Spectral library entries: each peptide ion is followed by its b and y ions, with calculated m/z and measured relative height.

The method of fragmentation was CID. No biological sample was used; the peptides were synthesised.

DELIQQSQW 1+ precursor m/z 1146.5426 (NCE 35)
1031.516 1 y(8)+
942.453 100 b(8)+
902.473 14 y(7)+
814.394 54 b(7)+
789.389 14 y(6)+
727.362 44 b(6)+
676.305 42 y(5)+
599.304 13 b(5)+
548.246 18 y(4)+
471.245 16 b(4)+
420.188 3 y(3)+
358.161 11 b(3)+
333.156 1 y(2)+

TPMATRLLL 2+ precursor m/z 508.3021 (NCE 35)
914.549 2 y(8)+
884.502 13 b(8)+
817.496 38 y(7)+
771.418 28 b(7)+
686.456 52 y(6)+
658.334 7 b(6)+
615.419 35 y(5)+
514.371 6 y(4)+
502.233 1 b(5)+
457.778 85 y(8)++
442.755 100 b(8)++
409.252 17 y(7)++
401.185 12 b(4)+
386.213 29 b(7)++
358.270 2 y(3)+
343.732 4 y(6)++
330.148 18 b(3)+
329.671 18 b(6)++
308.213 1 y(5)++
245.186 7 y(2)+
199.108 10 b(2)+

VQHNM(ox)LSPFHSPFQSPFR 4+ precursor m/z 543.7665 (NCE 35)
1102.543 1 y(9)+
1070.509 1 b(9)+
999.470 1 b(17)++
965.484 1 y(8)+
923.440 1 b(8)+
904.433 1 y(15)++
878.452 6 y(7)+
877.409 2 b(15)++
847.411 1 y(14)++
833.893 9 b(14)++
826.388 4 b(7)+
773.894 5 y(13)++
769.864 14 b(13)++
739.356 2 b(6)+
717.352 14 y(12)++
696.330 3 b(12)++
691.664 1 y(17)+++
673.836 100 y(11)++
666.649 1 b(17)+++
648.977 6 y(16)+++
647.803 4 b(11)++
634.331 9 y(5)+
626.271 2 b(5)+
625.309 1 y(10)++
604.287 3 b(10)++
603.291 1 y(15)+++
585.275 10 b(15)+++
565.277 2 y(14)+++
556.265 7 b(14)+++
551.775 3 y(9)++
516.265 10 y(13)+++
513.578 12 b(13)+++
506.272 23 y(4)+
483.246 4 y(8)++
479.236 1 b(4)+
478.570 4 y(12)+++
464.556 2 b(12)+++
462.224 1 b(8)++
449.560 7 y(11)+++
439.730 6 y(7)++
432.205 7 b(11)+++
419.240 17 y(3)+
417.209 1 y(10)+++
413.697 32 b(7)++
403.194 1 b(10)+++
370.181 8 b(6)++
368.186 1 y(9)+++
365.193 1 b(3)+
322.187 1 y(2)+
317.669 2 y(5)++
313.639 3 b(5)++
253.640 2 y(4)++
240.122 1 b(4)++
228.134 2 b(2)+
210.124 2 y(3)++
183.100 1 b(3)++
175.119 1 y(1)+

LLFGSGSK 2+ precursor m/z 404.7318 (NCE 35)
695.372 5 y(7)+
662.351 1 b(7)+
582.288 100 y(6)+
575.319 1 b(6)+
518.297 1 b(5)+
435.220 12 y(5)+
431.265 1 b(4)+
378.198 1 y(4)+
374.244 5 b(3)+
348.190 1 y(7)++
291.648 3 y(6)++
234.145 1 y(2)+
227.175 47 b(2)+
218.114 1 y(5)++
147.113 1 y(1)+

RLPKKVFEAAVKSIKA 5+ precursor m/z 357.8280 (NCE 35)
1239.757 1 b(11)+
1069.652 1 b(9)+
998.615 1 b(8)+
869.572 1 b(7)+
787.504 1 y(8)+
784.488 1 b(14)++
758.466 1 y(14)++
727.946 1 b(13)++
722.504 1 b(6)+
716.466 1 y(7)+
709.940 1 y(13)++
684.430 5 b(12)++
645.429 3 y(6)+
623.435 1 b(5)+
620.382 53 b(11)++
581.845 2 y(11)++
570.848 100 b(10)++
566.026 1 b(15)+++
546.361 13 y(5)+
543.675 1 y(15)+++
535.329 28 b(9)++
532.311 3 y(10)++
523.328 13 b(14)+++
505.980 9 y(14)+++
499.811 21 b(8)++
495.340 13 b(4)+
485.633 9 b(13)+++
473.629 12 y(13)+++
458.777 10 y(9)++
435.290 8 b(7)++
430.931 9 y(12)+++
418.266 73 y(4)+
413.924 12 b(11)+++
394.255 40 y(8)++
388.233 4 y(11)+++
380.901 28 b(10)+++
361.755 7 b(6)++
358.737 1 y(7)++
333.543 13 b(8)+++
331.234 20 y(3)+
323.218 9 y(6)++
312.221 13 b(5)++
306.187 1 y(9)+++
290.529 10 b(7)+++
273.684 7 y(5)++
270.192 23 b(2)+
263.173 1 y(8)+++
248.174 4 b(4)++
241.506 1 b(6)+++
239.494 2 y(7)+++
218.150 29 y(2)+
215.815 1 y(6)+++
209.637 28 y(4)++
208.483 1 b(5)+++
184.126 1 b(3)++
166.121 1 y(3)++
165.785 1 b(4)+++

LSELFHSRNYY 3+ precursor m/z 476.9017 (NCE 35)
1099.532 1 y(8)+
839.379 3 y(6)+
814.409 1 b(7)+
727.377 1 b(6)+
702.321 1 y(5)+
658.307 21 y(10)++
624.312 12 b(10)++
615.289 13 y(4)+
614.791 20 y(9)++
550.270 4 y(8)++
493.728 3 y(7)++
485.759 1 b(8)++
459.187 13 y(3)+
443.250 1 b(4)+
407.708 1 b(7)++
364.192 3 b(6)++
345.145 1 y(2)+
330.166 1 b(3)+
201.123 5 b(2)+
182.081 100 y(1)+

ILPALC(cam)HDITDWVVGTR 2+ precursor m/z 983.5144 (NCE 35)
1852.937 1 y(16)+
1791.910 1 b(16)+
1739.853 2 y(15)+
1690.862 1 b(15)+
1642.801 1 y(14)+
1633.841 2 b(14)+
1571.763 2 y(13)+
1534.772 2 b(13)+
1458.679 7 y(12)+
1435.704 1 b(12)+
1298.649 9 y(11)+
1249.625 9 b(11)+
1161.590 7 y(10)+
1134.598 1 b(10)+
1046.563 5 y(9)+
1033.550 2 b(9)+
933.479 6 y(8)+
926.972 5 y(16)++
920.466 2 b(8)+
896.459 1 b(16)++
870.430 100 y(15)++
845.935 1 b(15)++
832.431 3 y(7)+
821.904 1 y(14)++
817.424 1 b(14)++
805.439 2 b(7)+
786.385 5 y(13)++
729.843 3 y(12)++
718.356 6 b(12)++
717.404 17 y(6)+
668.380 1 b(6)+
649.828 1 y(11)++
625.316 1 b(11)++
581.299 1 y(10)++
531.325 1 y(5)+
523.785 1 y(9)++
517.279 1 b(9)++
508.349 1 b(5)+
467.243 1 y(8)++
432.257 2 y(4)+
395.265 1 b(4)+
333.188 2 y(3)+
324.228 1 b(3)+
276.167 1 y(2)+

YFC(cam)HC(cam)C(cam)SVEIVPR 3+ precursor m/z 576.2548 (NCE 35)
1356.517 1 b(10)+
1243.433 2 b(9)+
1119.529 1 y(9)+
1114.390 6 b(8)+
1015.322 7 b(7)+
959.498 1 y(8)+
928.290 3 b(6)+
799.467 5 y(7)+
782.347 7 y(12)++
768.259 2 b(5)+
728.296 4 b(11)++
712.435 12 y(6)+
708.813 33 y(11)++
678.762 19 b(10)++
628.797 4 y(10)++
622.220 45 b(9)++
613.367 100 y(5)+
608.229 9 b(4)+
560.268 3 y(9)++
557.699 20 b(8)++
484.324 55 y(4)+
480.253 1 y(8)++
471.170 2 b(3)+
464.649 3 b(6)++
400.237 1 y(7)++
384.633 1 b(5)++
371.240 24 y(3)+
356.721 4 y(6)++
311.139 4 b(2)+
307.187 1 y(5)++
272.172 14 y(2)+
242.666 1 y(4)++
186.124 1 y(3)++
175.119 1 y(1)+

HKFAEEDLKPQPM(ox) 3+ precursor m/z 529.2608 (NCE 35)
1195.611 1 b(10)+
1173.546 1 y(10)+
1102.509 1 y(9)+
1098.558 1 b(9)+
973.466 1 y(8)+
970.463 7 b(8)+
857.379 4 b(7)+
844.423 6 y(7)+
742.352 4 b(6)+
729.396 7 y(6)+
724.858 2 y(12)++
710.865 5 b(12)++
662.338 100 b(11)++
660.811 1 y(11)++
616.312 13 y(5)+
613.309 4 b(5)+
598.309 5 b(10)++
587.276 1 y(10)++
551.758 1 y(9)++
549.783 9 b(9)++
488.217 11 y(4)+
487.237 2 y(8)++
485.735 9 b(8)++
484.267 4 b(4)+
429.193 17 b(7)++
413.230 2 b(3)+
391.165 1 y(3)+
371.680 6 b(6)++
365.202 1 y(6)++
307.158 2 b(5)++
266.161 2 b(2)+
263.106 37 y(2)+
207.118 1 b(3)++
166.053 3 y(1)+

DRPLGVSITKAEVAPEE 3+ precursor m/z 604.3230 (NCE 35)
1173.600 1 y(11)+
1138.658 1 b(11)+
1086.568 1 y(10)+
1067.621 1 b(10)+
973.484 1 y(9)+
939.526 1 b(9)+
872.436 1 y(8)+
848.467 1 y(16)++
838.478 2 b(8)+
832.454 29 b(16)++
770.417 1 y(15)++
767.933 6 b(15)++
744.341 2 y(7)+
725.394 3 b(7)+
719.407 100 b(14)++
683.888 77 b(13)++
673.304 1 y(6)+
665.348 1 y(13)++
638.362 3 b(6)+
634.354 11 b(12)++
587.304 7 y(11)++
569.833 4 b(11)++
544.261 4 y(5)+
534.314 2 b(10)++
487.245 1 y(9)++
482.272 2 b(4)+
470.267 2 b(9)++
445.193 25 y(4)+
419.743 1 b(8)++
374.156 29 y(3)+
369.188 1 b(3)+
363.201 1 b(7)++
277.103 1 y(2)+
272.135 1 b(2)+
270.150 1 b(5)++
185.098 1 b(3)++

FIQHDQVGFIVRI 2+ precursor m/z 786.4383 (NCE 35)
1440.775 1 b(12)+
1424.801 1 y(12)+
1311.717 11 y(11)+
1284.674 9 b(11)+
1185.605 32 b(10)+
1183.658 44 y(10)+
1072.521 23 b(9)+
1046.599 37 y(9)+
931.572 41 y(8)+
925.453 12 b(8)+
868.431 25 b(7)+
803.514 22 y(7)+
769.363 76 b(6)+
720.891 76 b(12)++
712.904 54 y(12)++
704.445 94 y(6)+
656.362 43 y(11)++
647.424 100 y(5)+
641.304 35 b(5)+
593.306 25 b(10)++
592.333 35 y(10)++
536.764 7 b(9)++
526.277 22 b(4)+
500.355 23 y(4)+
466.290 8 y(8)++
463.230 6 b(8)++
402.261 2 y(7)++
389.218 9 b(3)+
387.271 10 y(3)+
385.185 3 b(6)++
288.203 7 y(2)+
261.160 4 b(2)+

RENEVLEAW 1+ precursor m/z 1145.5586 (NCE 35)
989.457 1 y(8)+
941.469 100 b(8)+
870.432 77 b(7)+
860.415 2 y(7)+
746.372 1 y(6)+
741.389 15 b(6)+
628.305 7 b(5)+
617.329 1 y(5)+
529.237 15 b(4)+
518.261 1 y(4)+
400.194 4 b(3)+